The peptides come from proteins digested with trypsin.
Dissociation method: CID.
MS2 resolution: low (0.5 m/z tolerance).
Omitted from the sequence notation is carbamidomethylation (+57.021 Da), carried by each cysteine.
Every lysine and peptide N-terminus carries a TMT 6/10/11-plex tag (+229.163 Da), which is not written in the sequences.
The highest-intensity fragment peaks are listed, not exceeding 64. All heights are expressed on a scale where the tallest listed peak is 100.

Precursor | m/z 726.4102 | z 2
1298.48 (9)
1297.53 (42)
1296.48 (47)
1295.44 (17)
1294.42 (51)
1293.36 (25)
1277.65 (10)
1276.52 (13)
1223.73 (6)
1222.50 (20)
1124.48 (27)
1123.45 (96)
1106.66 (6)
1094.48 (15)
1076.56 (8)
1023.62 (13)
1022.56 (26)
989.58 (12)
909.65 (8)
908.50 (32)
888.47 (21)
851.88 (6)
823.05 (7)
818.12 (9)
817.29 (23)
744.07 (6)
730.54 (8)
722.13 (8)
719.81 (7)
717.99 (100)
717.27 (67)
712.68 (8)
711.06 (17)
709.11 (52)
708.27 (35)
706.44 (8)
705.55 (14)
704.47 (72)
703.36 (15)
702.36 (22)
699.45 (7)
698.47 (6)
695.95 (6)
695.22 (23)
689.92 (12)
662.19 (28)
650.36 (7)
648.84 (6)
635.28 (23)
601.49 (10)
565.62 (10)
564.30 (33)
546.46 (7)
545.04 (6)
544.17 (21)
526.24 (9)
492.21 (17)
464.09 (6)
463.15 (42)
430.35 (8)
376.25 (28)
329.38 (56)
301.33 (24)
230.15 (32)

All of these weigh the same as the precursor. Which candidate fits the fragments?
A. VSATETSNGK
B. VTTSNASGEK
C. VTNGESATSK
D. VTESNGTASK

Final answer: C, VTNGESATSK. In terms of matched b and y ions, the counts are 6 for A, 6 for B, 18 for C and 10 for D.

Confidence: 99%
Peak annotations:
m/z 301.33: a1
m/z 329.38: b1
m/z 376.25: y1
m/z 430.35: b2
m/z 463.15: y2
m/z 464.09: y2 iso1
m/z 526.24: b3-H2O
m/z 544.17: b3
m/z 545.04: b3 iso1
m/z 546.46: y3-H2O
m/z 564.30: y3
m/z 601.49: b4
m/z 635.28: y4
m/z 702.36: a5
m/z 717.27: p-H2O^2
m/z 730.54: b5
m/z 817.29: b6
m/z 818.12: b6 iso1
m/z 888.47: b7
m/z 908.50: y7
m/z 909.65: y7 iso1
m/z 989.58: b8
m/z 1022.56: y8
m/z 1023.62: y8 iso1
m/z 1076.56: b9
m/z 1106.66: y9-NH3
m/z 1123.45: y9
m/z 1124.48: y9 iso1